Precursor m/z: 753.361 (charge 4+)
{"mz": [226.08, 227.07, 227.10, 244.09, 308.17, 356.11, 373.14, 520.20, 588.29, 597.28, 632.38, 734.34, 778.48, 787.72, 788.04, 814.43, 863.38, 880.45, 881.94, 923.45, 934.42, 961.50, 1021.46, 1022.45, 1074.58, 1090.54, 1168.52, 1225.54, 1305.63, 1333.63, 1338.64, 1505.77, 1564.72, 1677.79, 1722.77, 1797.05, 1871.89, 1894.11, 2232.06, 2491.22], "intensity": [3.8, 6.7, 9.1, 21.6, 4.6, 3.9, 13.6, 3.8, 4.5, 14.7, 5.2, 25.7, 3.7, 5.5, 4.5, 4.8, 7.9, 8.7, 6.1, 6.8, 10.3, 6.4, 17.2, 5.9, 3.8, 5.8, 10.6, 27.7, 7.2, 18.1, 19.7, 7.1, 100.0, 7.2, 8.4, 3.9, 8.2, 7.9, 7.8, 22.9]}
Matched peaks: 226.08 is b2-H2O+ | 227.07 is b2-NH3+ | 227.10 is int(PE) | 244.09 is b2+ | 308.17 is int(HLG) | 356.11 is b3-NH3+ | 373.14 is b3+ | 520.20 is b4+ | 597.28 is y5+ | 734.34 is y6+ | 863.38 is y7+ | 934.42 is y8+ | 1021.46 is y9+ | 1168.52 is y10+ | 1225.54 is y11+ | 1305.63 is a11+ | 1333.63 is b11+ | 1564.72 is y14+ | 1677.79 is y15+ | 1871.89 is y17+ | 2232.06 is y20-H2O+ | 2491.22 is y22+
Suggested sequence: DQEFLQQHLGHIPELGFSAEHGSFMR [99%]
PTMs: none
Chemical formula: C134H196N38O40S
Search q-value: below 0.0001
Protein match: Trehalose-6-phosphate phosphatase (SMACR_07606, A0A8S9A197)
Residues: 769-794
Protein's organism: Sordaria macrospora
Precursor neutral mass: 3009.415 Da
Residues the ladder does not order: D1-Q2, L5-L9, G10-H11, P13-L15, G22-R26

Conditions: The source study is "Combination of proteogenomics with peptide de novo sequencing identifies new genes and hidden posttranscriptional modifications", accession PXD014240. Organism(s): Sordaria macrospora. Sample conditions: strain: R19027 (wild type); genotype: wild type; genome: PRJNA391581; material: mycelium; time: 7 days; medium: BMM liquid medium; method: trypsin digestion, pH 8. The proteins underwent trypsin digestion.